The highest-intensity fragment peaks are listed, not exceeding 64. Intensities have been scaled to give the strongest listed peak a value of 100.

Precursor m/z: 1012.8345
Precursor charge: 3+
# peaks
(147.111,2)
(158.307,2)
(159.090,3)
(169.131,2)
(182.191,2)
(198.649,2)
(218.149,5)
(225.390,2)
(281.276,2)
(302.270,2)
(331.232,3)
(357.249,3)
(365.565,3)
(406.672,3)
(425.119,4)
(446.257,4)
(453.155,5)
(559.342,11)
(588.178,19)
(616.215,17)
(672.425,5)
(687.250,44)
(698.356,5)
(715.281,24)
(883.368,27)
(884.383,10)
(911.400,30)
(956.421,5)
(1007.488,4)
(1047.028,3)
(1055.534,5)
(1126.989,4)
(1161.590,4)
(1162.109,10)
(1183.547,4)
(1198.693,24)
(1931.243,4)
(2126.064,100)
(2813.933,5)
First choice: M[Oxidation]AD[Dehydrated]HYVPVPGGPNNNNYANVELILDIAK
Estimated probability: 35%
Ion assignments: y1 = 147.111, y2 = 218.149, y3 = 331.232, b7^2+ = 406.672, y4 = 446.257, b4 = 453.155, y5 = 559.342, b5 = 616.215, y6 = 672.425, b6 = 715.281, b8 = 911.400, y22^2+ = 1161.590, y11 = 1198.693, y20 = 2126.064

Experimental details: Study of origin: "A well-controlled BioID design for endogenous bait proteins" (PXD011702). Sampled organism(s): Homo sapiens. Sample conditions: strain: HCT116; material: cells; treatment: doxorubicin and biotin; dose: doxorubicin 1 µM; biotin 50 µM; time: 24 h; medium: McCoy's 5A with dialyzed FBS; extract: streptavidin enrichment of biotinylated proteins. The digesting enzyme was trypsin. Spectra were acquired on Q Exactive. The software merged each recognised isotope cluster into one peak at charge 1.